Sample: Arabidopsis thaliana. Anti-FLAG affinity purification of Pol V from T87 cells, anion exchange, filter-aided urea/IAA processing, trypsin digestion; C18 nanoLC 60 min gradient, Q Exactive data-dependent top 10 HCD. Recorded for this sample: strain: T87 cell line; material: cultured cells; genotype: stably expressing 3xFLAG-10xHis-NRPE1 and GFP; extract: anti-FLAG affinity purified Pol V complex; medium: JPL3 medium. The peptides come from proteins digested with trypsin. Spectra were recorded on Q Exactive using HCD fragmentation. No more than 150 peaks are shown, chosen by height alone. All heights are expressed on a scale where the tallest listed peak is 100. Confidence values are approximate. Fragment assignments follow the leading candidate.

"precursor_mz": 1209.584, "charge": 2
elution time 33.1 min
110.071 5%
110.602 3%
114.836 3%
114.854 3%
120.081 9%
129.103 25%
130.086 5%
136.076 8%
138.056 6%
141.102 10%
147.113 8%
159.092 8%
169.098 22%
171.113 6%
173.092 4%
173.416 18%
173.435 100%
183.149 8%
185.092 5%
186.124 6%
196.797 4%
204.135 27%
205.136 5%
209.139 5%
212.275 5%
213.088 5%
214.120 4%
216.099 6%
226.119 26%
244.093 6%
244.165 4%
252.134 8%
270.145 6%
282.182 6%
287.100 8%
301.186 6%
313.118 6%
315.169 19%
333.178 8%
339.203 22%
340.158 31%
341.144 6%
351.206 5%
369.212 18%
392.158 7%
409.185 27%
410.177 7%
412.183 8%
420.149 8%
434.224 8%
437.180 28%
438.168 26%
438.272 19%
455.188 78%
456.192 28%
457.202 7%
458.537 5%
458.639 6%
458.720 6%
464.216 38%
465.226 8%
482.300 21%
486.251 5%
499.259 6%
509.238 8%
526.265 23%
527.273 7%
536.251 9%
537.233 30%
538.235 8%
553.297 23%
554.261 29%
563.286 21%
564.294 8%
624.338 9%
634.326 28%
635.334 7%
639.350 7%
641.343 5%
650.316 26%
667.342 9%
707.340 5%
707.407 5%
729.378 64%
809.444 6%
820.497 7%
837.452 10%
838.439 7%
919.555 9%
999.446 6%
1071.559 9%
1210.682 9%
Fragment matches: 129.103 y1-18, 130.086 y1-17, 141.102 a2, 147.113 y1, 169.098 b2, 171.113 internal-IG, 186.124 y2-18, 204.135 y2, 216.099 internal-TN, 226.119 b3, 287.100 internal-GND, 315.169 y3-18, 333.178 y3, 340.158 b4, 437.180 b5-18, 438.168 b5-17, 455.188 b5, 456.192 b5 iso1, 464.216 y4, 526.265 a6, 527.273 a6 iso1, 536.251 b6-18, 537.233 b6-17, 538.235 b6-17 iso1, 554.261 b6, 563.286 y5, 564.294 y5 iso1, 634.326 y6, 635.334 y6 iso1, 639.350 a7, 650.316 b7-17, 667.342 b7, 707.340 b8-17, 837.452 b9
Assignment: PAGNDVIGIDLGTTNSC(cam)VAVMEGK
Confidence: very high
PTMs: carbamidomethylation on C17; Elemental formula: C100H168N28O37S2; Matched intensity: 51%